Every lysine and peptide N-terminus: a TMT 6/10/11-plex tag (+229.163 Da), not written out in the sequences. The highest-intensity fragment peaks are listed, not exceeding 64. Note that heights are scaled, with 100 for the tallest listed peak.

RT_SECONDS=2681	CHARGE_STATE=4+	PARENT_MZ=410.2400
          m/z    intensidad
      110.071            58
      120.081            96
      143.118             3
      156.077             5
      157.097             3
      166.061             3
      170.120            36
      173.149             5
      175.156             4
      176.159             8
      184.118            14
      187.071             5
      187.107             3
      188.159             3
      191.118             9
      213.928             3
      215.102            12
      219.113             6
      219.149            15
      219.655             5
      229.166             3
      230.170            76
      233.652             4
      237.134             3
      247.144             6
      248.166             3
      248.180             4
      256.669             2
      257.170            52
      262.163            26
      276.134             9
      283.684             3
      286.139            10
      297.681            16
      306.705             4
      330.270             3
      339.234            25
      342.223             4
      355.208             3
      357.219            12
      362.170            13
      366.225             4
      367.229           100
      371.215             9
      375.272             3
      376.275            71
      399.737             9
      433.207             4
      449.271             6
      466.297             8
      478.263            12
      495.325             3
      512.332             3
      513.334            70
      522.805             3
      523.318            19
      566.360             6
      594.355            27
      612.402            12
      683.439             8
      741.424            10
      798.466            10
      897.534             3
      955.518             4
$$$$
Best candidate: HVGAFVDAVHK, 99%
Formula: C70[13C]8H122N18[15N]2O18
Share of listed intensity explained: 88%
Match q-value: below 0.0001
Protein match: Uroporphyrinogen decarboxylase (UROD, A0A3Q2I0X0)
Residues: 441-451
Neutral mass: 1636.931 Da
Residues whose order the peaks leave open: none
Fragment matches:
376.275 y1
513.334 y2
257.170 y2++
612.402 y3
306.705 y3++
683.439 y4
342.223 y4++
798.466 y5
399.737 y5++
897.534 y6
449.271 y6++
522.805 y7++
367.229 b1
184.118 b1++
466.297 b2
233.652 b2++
523.318 b3
262.163 b3++
594.355 b4
297.681 b4++
741.424 b5
371.215 b5++
955.518 b7
478.263 b7++
339.234 a1
495.325 a3
566.360 a4
157.097 VG internal
187.071 DA internal
187.107 VD-CO internal
191.118 AF-CO internal
215.102 VD internal
219.113 AF internal
219.149 FV-CO internal
237.134 VH internal
247.144 FV internal
276.134 GAF internal
286.139 VDA internal
362.170 FVD internal
433.207 AFVD internal
110.071 immonium H
120.081 immonium F
230.170 intact tag

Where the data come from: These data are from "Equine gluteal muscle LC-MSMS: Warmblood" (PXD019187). The sample was prepared from Equus caballus. Sample conditions: strain: Warmblood; material: gluteus medius muscle; mixed groups: myofibrillar myopathy and control horses in one TMT10 set; extract: RIPA buffer protein extract, tryptic peptides. Digestion of the proteins employed trypsin. What were the spectra measured on? Q Exactive HF.